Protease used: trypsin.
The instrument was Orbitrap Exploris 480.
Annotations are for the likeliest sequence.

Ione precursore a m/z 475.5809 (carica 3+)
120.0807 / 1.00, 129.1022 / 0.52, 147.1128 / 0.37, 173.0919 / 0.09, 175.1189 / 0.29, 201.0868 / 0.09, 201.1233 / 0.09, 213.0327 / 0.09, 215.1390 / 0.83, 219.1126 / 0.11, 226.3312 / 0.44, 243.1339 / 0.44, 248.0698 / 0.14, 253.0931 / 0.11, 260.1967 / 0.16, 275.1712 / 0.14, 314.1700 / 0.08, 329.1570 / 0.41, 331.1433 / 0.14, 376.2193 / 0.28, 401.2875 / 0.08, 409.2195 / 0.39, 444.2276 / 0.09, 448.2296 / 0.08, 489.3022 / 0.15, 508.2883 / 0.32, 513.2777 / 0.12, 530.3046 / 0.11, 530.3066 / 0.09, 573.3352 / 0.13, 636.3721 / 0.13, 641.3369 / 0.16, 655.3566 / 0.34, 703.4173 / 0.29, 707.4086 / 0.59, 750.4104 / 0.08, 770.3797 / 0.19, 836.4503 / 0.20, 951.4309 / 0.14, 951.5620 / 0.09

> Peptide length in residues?
11 amino acid residues.

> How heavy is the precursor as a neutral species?
A neutral mass of 1423.721 Da follows from (m/z − 1.00728) × 3.

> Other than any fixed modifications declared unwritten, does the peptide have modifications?
No.

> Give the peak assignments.
y1 at 175.1189 | y3 at 409.2195 | y4 at 508.2883 | y5 at 655.3566 | b4 at 513.2777 | b5 at 641.3369 | b6 at 770.3797 | imm. F at 120.0807

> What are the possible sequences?
LRENQEFVSFR [very high, 99%]

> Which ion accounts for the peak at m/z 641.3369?
The annotation at m/z 641.3369 is b5, which stands for the first 5 residues (LRENQ), charge 1+.

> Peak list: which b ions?
b4, b5 and b6.